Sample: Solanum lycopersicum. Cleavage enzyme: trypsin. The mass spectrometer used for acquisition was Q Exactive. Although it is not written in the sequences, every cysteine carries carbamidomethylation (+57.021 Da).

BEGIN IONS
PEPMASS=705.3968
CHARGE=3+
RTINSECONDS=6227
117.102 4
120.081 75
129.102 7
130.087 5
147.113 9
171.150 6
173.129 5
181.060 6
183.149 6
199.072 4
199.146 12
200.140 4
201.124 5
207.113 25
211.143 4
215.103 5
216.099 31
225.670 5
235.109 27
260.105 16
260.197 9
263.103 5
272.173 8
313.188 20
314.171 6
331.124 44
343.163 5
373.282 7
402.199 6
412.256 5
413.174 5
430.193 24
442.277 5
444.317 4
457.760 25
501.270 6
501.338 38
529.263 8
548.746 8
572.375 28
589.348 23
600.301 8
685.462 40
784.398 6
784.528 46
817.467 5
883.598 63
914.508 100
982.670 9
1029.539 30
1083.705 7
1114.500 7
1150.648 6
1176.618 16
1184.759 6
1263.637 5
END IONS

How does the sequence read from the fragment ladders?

The precursor at m/z 705.3968, charge 3+, has a neutral mass of 2113.169 Da.

y ladder from the C-terminus, baseline water + proton = 19.018:
y1 147.113: +128.095 = K
y2 260.197: +113.084 = L/I
y3 373.282: +113.085 = L/I
y4 444.317: +71.035 = A
y5 501.338: +57.021 = G
y6 572.375: +71.037 = A
y7 685.462: +113.087 = L/I
y8 784.528: +99.066 = V
y9 883.598: +99.070 = V
y10 982.670: +99.072 = V
y11 1083.705: +101.035 = T
y12 1184.759: +101.054 = T
From the last y ion to the whole peptide (MH+): 929.42 = residues not identified by this step

For the b series, read from the N-terminus and start from a proton (1.007):
b2 216.099: +215.092 = a gap (could be N + T, or Q + S, in either order)
b3 331.124: +115.025 = D
b4 430.193: +99.069 = V
b5 529.263: +99.070 = V
b6 600.301: +71.038 = A

The complement of y 1184.759 lies 330.12 from b 600.301: residues not identified by this step

These steps get as far as [215.092 Da]DVVA[330.12 Da]TTVVVLAGALLK, leaving the gaps open. Mass does not tell L from I, so L stands for either.

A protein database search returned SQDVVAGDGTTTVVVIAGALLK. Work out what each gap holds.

215.092 Da is SQ, whose residues add up to 215.091.
330.12 Da is GDGT, whose residues add up to 330.118.
Total: 2113.163 Da calculated, 2113.169 Da from the precursor.

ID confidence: 0.99
Peaks accounted for:
y1-H2O 129.102
y1-NH3 130.087
y1 147.113
internal-VV-CO 171.150
internal-TV-CO 173.129
b2-NH3 199.072
internal-VV 199.146
internal-TV 201.124
internal-DV 215.103
b2 216.099
y2 260.197
internal-IAGA 313.188
internal-DVV 314.171
b3 331.124
internal-QDV 343.163
y3 373.282
a4 402.199
b4-NH3 413.174
b4 430.193
y4 444.317
a5 501.270
y5 501.338
b5 529.263
y6 572.375
b6 600.301
y7 685.462
y8 784.528
y9 883.598
y10 982.670
y11 1083.705
b12-H2O 1114.500
y12 1184.759
Likely also present: FSFDPLDFGIPR (2+), giving b2 235.109, y2 272.173, y4 442.277, y5 589.348, y8 914.508, y9 1029.539, y11 1263.637